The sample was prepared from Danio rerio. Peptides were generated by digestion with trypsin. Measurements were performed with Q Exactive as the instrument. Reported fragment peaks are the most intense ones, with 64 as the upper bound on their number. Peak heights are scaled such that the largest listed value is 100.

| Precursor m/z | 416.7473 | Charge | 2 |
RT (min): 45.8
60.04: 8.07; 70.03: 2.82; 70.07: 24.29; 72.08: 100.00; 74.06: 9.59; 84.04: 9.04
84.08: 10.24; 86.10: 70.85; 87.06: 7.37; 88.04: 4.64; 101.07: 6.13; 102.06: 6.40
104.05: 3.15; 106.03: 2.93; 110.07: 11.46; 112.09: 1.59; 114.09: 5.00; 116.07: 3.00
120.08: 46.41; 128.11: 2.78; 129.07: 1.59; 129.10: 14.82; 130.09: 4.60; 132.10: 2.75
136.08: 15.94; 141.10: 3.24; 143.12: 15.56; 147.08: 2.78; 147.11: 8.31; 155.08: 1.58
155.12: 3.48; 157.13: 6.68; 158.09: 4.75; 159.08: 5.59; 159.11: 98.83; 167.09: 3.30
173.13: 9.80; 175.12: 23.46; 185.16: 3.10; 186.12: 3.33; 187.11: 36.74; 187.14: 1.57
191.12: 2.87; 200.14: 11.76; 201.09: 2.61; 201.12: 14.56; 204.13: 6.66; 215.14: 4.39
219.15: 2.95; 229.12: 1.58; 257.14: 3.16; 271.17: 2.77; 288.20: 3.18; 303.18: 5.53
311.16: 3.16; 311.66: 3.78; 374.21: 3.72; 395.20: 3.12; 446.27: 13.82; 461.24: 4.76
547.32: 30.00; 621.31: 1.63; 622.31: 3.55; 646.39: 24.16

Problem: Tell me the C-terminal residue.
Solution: Arginine, written R.

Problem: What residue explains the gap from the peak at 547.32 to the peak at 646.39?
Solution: Observed difference: 99.07. Matching residue: valine (V). Residue mass: 99.07.

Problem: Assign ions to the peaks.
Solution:
mz,ion
175.12,y1
288.20,y2
446.27,y4
547.32,y5
646.39,y6
187.11,b2
158.09,y1-NH3
271.17,y2-NH3
60.04,a1
159.11,a2
159.08,internal TG
173.13,internal VT-CO
187.14,internal TI-CO
201.12,internal VT
215.14,internal TI
72.08,imm(V)
74.06,imm(T)
86.10,imm(L/I)
112.09,imm(R-NH3)

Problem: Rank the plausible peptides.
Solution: SVVTGTIR (confidence 98%)